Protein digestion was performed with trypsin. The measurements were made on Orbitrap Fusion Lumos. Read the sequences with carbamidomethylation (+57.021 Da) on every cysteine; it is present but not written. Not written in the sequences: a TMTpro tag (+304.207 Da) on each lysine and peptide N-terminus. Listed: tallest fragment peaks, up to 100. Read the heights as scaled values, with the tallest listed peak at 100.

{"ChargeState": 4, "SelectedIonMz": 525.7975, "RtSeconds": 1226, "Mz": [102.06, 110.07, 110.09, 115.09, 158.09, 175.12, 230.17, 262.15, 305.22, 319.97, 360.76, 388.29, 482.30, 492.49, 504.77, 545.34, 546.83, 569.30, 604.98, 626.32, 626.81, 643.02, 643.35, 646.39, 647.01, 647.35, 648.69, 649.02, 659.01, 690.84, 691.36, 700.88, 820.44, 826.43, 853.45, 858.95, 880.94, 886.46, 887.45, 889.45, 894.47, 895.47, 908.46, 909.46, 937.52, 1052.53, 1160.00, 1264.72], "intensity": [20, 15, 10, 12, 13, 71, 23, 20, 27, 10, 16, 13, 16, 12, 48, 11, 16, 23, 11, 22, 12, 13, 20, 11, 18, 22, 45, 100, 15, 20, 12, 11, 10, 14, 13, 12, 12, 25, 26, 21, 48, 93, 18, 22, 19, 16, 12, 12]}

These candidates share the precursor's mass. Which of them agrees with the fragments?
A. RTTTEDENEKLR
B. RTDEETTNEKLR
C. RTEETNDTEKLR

Option: A; peptide: RTTTEDENEKLR. In terms of matched b and y ions, the counts are 10 for A, 8 for B and 6 for C.

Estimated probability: 0.99
Peak labels: y1 +R (175.12); y3 2+ +KL (360.76); y5 2+ +NE (482.30); y6 2+ +E (546.83); y11 2+ (820.44); b6 2+ (504.77); b7 2+ +E (569.30); b8 2+ +N (626.32); b9 2+ +E (690.84); b10 3+ +K (604.98); y1-NH3 (158.09); b2-NH3 (545.34); b3-NH3 (646.39); E immonium (102.06); cleaved tag (305.22)